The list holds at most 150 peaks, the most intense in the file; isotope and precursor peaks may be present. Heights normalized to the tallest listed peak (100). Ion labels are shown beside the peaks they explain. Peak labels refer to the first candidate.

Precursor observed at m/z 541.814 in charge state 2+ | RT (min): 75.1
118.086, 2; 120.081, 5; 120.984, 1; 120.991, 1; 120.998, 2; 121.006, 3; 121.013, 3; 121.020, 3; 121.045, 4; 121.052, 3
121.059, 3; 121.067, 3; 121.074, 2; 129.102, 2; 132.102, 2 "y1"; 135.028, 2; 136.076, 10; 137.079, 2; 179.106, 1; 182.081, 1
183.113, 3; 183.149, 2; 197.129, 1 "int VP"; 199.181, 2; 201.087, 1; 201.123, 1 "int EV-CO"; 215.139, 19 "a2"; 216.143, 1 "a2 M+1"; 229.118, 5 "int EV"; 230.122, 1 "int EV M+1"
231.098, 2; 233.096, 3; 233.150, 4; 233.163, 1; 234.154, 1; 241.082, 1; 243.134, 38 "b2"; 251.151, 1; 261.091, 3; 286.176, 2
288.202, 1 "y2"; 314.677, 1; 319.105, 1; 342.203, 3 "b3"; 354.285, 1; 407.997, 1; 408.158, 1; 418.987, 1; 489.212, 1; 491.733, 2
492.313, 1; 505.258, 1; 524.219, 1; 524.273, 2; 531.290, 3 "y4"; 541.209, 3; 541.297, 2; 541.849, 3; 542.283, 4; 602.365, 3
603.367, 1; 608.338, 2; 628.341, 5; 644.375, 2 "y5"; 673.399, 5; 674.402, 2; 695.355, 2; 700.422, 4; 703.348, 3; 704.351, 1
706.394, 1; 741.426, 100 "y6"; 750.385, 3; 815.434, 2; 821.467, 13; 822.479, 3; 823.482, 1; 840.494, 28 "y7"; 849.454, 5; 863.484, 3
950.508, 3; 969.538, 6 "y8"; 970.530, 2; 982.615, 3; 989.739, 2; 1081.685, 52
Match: IEVPLNERI - 99%
Chemical formula: C48H83N13O15; Share of listed intensity explained: 48%; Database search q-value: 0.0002; Taxon: Homo sapiens; Measured neutral mass: 1081.613 Da; Order taken from the database: N6-E7

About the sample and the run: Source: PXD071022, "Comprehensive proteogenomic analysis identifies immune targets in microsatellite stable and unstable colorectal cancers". The sample under study is from Homo sapiens. The sample: material: primary tumor tissue (large intestine); clinical group: mucinous adenocarcinoma; extract: HLA class I peptides (W6/32 immunoprecipitation). The peptides were not produced by a protease digestion step. MS instrument: Orbitrap Ascend.